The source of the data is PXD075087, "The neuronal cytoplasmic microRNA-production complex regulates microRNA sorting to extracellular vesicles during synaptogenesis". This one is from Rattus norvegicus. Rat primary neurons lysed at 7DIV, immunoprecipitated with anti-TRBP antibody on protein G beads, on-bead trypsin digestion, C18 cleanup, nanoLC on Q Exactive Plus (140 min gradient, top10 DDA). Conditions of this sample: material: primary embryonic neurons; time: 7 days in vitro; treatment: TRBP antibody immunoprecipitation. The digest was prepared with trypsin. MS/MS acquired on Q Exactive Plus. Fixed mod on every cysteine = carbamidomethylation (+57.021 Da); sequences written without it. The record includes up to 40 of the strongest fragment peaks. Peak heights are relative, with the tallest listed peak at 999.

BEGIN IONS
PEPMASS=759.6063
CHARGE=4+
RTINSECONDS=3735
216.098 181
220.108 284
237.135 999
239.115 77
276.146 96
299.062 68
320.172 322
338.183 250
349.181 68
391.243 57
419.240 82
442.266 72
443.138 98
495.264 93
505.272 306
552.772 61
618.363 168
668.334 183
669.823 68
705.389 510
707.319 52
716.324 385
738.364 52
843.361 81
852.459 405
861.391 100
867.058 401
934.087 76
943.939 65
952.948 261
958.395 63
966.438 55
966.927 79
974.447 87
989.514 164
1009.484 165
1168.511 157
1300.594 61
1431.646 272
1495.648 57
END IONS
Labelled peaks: y(3) +SSR 349.181, y(5) +GV 505.272, y(6) +I 618.363, y(7) +S 705.389, y(8) +F 852.459, y(9) +H 989.514, y(9)++ 495.264, y(10)++ +D 552.772, y(13) +PDD 1431.646, y(13)++ 716.324, y(24)+++ 867.058, b(2) +VH 237.135, b(3) +T 338.183, b(14)++ 738.364, b(18)++ 966.438, y(13)-H2O++ 707.319, b(3)-H2O 320.172, b(4)-H2O 419.240, HT internal 239.115, PDDD internal 443.138, PLDARD internal 668.334
Rank 1: VHTVPLDARDGNEAEPDDDHFSIGVSSR, 0.90
Mods: none | Elemental formula: C127H195N39O48 | Mass error: -1.8 ppm | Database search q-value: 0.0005 | Organism: Rattus norvegicus | Measured neutral mass: 3034.396 Da